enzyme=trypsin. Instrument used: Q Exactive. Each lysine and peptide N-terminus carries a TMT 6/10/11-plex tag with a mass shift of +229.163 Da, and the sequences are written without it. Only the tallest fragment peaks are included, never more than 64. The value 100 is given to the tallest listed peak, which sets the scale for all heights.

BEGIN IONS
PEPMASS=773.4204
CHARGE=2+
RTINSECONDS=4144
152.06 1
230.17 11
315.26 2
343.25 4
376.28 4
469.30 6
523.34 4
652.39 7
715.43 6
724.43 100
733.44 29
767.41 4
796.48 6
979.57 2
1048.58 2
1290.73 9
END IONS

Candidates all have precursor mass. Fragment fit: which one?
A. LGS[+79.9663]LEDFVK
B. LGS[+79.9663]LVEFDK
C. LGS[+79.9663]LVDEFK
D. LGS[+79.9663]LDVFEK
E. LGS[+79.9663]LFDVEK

C, LGS[+79.9663]LVDEFK. In terms of matched b and y ions, the counts are 3 for A, 4 for B, 6 for C, 4 for D and 3 for E.

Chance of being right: 99%
Fragment assignments:
ion	m/z
intact tag	230.17
a1	315.26
b1	343.25
y1	376.28
b3-H3PO4	469.30
y2	523.34
y3	652.39
parent-H3PO4++	724.43
y4	767.41
b6-H3PO4	796.48
y6	979.57
y7-H3PO4	1048.58